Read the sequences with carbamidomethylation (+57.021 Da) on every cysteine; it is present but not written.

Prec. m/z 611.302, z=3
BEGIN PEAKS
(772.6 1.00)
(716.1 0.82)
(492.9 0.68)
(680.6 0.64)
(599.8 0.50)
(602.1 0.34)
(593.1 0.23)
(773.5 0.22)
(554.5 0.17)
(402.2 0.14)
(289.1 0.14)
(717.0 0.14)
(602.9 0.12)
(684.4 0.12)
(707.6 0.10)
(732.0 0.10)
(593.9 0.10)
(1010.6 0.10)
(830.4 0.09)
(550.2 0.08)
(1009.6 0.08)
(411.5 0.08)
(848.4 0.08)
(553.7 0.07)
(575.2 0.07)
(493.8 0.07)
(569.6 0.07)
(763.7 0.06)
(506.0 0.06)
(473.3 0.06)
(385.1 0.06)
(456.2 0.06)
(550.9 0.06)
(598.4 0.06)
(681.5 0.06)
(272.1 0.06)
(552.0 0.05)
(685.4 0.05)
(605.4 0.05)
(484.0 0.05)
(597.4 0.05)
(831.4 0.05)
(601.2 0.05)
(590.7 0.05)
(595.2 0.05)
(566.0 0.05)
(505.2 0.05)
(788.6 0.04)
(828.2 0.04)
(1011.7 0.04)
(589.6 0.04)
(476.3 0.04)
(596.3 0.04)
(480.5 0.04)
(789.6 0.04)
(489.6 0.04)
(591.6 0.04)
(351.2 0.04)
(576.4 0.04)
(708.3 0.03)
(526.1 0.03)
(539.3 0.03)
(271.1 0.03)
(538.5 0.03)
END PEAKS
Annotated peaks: b2-18 271.1, b2-17 272.1, b2 289.1, b3-17 385.1, b3 402.2, y7^2 411.5, b4-17 456.2, b4 473.3, y4 476.3, y8^2 492.9, y9^2 550.2, y11^2 680.6, y6 684.4, y6 M+1 685.4, y12^2 716.1, y13^2 772.6, b7-18 830.4, b7-18 M+1 831.4, b7 848.4
Top candidate: CQLAFLDYHAHTLSR [99%]
Modifications: only the fixed ones | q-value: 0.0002 | Neutral mass: 1830.884 Da | Order not shown by the fragments: C1-Q2, F5-L6, A10-H11, T12-R15

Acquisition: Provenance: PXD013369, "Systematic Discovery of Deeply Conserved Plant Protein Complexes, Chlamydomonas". The sample was taken from Chlamydomonas reinhardtii. The sample: run type: fraction series; strain: UTEX 2337 (cell wall-less); material: whole cells; extract: nuclear extract (CelLytic PN kit); method: size exclusion fractionation (BioSep-SEC-s4000), Orbitrap Fusion; fraction: 27. Protease for the digest: trypsin. Expect fragment mass errors of up to 0.5 m/z.